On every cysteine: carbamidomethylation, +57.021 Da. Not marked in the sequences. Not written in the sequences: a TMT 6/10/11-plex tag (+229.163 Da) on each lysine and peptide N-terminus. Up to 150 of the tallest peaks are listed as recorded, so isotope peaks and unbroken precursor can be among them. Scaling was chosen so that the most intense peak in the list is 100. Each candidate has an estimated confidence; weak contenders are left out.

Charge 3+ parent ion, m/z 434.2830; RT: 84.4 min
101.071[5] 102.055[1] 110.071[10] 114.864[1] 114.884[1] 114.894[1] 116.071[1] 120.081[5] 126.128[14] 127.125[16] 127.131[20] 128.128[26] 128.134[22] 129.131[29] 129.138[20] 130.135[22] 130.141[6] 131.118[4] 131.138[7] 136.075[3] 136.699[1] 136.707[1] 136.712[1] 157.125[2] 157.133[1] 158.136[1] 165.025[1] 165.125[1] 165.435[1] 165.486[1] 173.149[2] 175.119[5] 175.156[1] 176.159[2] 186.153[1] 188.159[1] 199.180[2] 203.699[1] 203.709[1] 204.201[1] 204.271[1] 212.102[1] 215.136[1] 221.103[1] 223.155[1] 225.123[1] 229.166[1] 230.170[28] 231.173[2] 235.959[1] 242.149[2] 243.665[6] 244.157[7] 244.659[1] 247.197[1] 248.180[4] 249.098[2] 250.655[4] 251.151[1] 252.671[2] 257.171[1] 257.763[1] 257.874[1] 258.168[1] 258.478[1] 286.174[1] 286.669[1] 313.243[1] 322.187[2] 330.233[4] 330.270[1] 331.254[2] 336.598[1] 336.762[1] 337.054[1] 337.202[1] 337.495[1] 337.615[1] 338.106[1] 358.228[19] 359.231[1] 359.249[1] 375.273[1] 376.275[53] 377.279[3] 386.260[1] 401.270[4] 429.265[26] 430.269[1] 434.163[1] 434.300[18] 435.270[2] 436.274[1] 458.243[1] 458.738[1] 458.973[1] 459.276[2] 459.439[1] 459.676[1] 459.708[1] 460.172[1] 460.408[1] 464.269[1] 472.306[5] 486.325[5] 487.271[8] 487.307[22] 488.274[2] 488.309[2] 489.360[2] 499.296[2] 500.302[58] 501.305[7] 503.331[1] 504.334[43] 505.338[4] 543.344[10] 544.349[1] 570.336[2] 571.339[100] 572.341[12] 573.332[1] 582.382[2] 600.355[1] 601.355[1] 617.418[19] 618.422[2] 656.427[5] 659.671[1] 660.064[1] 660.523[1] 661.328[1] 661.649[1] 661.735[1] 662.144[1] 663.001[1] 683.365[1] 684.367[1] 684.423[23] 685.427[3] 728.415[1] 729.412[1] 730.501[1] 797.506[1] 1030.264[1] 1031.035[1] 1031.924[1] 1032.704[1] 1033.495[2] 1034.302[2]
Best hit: QAAAILQK (confident, 99%)
Chemical formula: C53[13C]8H107N13[15N]2O15
Precursor mass error: -0.6 ppm
Matched intensity: 79%
Source protein: Putative hydroxypyruvate isomerase (Hyi, Q8R1F5)
Stretches of unproven order: none
Fragment ions: 101.071 = Imm-Q, 126.128 = tag reporter, 127.125 = tag reporter, 127.131 = tag reporter, 128.128 = tag reporter, 128.134 = tag reporter, 129.131 = tag reporter, 129.138 = tag reporter, 130.135 = tag reporter, 130.141 = tag reporter, 131.138 = tag reporter, 230.170 = intact tag, 231.173 = intact tag isotope, 242.149 = int(LQ), 244.157 = y2-NH3++, 244.659 = y2-NH3++ isotope, 252.671 = y2++, 330.233 = a1, 358.228 = b1, 359.231 = b1 isotope, 359.249 = y1-NH3, 376.275 = y1, 377.279 = y1 isotope, 401.270 = y5++, 429.265 = b2, 430.269 = b2 isotope, 472.306 = y7++, 486.325 = y2-H2O, 487.307 = y2-NH3, 488.309 = y2-NH3 isotope, 500.302 = b3, 501.305 = b3 isotope, 504.334 = y2, 505.338 = y2 isotope, 543.344 = a4, 544.349 = a4 isotope, 571.339 = b4, 572.341 = b4 isotope, 617.418 = y3, 618.422 = y3 isotope, 656.427 = a5, 684.423 = b5, 685.427 = b5 isotope, 730.501 = y4, 797.506 = b6

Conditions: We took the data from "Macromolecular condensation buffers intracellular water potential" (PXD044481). In terms of species, the sample is from Mus musculus. Enzyme used for proteolysis: trypsin. Precursors were fragmented using HCD; instrument: Q Exactive.